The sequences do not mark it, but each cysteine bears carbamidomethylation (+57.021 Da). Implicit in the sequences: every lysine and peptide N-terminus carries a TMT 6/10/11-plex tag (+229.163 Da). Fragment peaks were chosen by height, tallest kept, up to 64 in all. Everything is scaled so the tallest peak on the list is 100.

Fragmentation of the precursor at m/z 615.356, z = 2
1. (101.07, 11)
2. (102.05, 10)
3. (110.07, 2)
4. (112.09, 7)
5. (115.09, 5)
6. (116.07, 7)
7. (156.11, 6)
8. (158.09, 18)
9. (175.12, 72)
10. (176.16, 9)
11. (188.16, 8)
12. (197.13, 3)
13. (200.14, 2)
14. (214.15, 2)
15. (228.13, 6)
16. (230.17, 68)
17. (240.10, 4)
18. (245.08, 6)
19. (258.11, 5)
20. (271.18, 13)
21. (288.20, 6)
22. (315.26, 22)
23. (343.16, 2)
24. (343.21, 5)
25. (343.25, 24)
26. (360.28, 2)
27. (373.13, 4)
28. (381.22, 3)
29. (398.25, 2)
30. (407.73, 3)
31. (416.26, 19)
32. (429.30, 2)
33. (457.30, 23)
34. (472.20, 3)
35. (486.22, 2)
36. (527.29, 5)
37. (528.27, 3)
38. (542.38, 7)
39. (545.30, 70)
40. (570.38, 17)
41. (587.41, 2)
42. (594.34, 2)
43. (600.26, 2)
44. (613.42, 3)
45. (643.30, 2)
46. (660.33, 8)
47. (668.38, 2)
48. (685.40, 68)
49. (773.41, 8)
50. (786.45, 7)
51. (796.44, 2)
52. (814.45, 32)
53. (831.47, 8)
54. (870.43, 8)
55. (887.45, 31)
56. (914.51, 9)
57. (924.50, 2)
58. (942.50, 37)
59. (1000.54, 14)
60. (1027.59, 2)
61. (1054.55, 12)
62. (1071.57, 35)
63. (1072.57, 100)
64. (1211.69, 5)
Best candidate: INLDEQIR
Confidence: 99%
PTMs: only the fixed ones; Elemental formula: C50[13C]4H93N14[15N]O17; Calculated monoisotopic mass: 1228.6978 Da; Share of listed intensity explained: 73%; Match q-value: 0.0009; Protein match: Tetraspanin (NEMVEDRAFT_v1g171463, A7SK25); Residues: 121-128
Annotated peaks: 101.07 -> Imm-Q | 102.05 -> Imm-E | 112.09 -> Imm-R-17 | 158.09 -> y1-17 | 175.12 -> y1 | 200.14 -> int NL-28 | 228.13 -> int NL | 230.17 -> whole tag | 240.10 -> int EQ-18 | 245.08 -> int DE | 258.11 -> int EQ | 271.18 -> y2-17 | 288.20 -> y2 | 315.26 -> a1 | 343.16 -> int NLD | 343.25 -> b1 | 373.13 -> int DEQ | 398.25 -> y3-18 | 416.26 -> y3 | 429.30 -> a2 | 457.30 -> b2 | 472.20 -> int NLDE | 486.22 -> int LDEQ | 527.29 -> y4-18 | 528.27 -> y4-17 | 542.38 -> a3 | 545.30 -> y4 | 570.38 -> b3 | 643.30 -> y5-17 | 660.33 -> y5 | 668.38 -> b4-17 | 685.40 -> b4 | 773.41 -> y6 | 786.45 -> a5 | 796.44 -> b5-18 | 814.45 -> b5 | 870.43 -> y7-17 | 887.45 -> y7 | 914.51 -> a6 | 924.50 -> b6-18 | 942.50 -> b6

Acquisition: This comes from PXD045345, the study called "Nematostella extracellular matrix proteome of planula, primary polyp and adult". This sample is of Nematostella vectensis origin. Experimental condition: material: decellularized mesoglea (extracellular matrix). Proteins were cut into peptides with trypsin. Mass spectrometer: Q Exactive.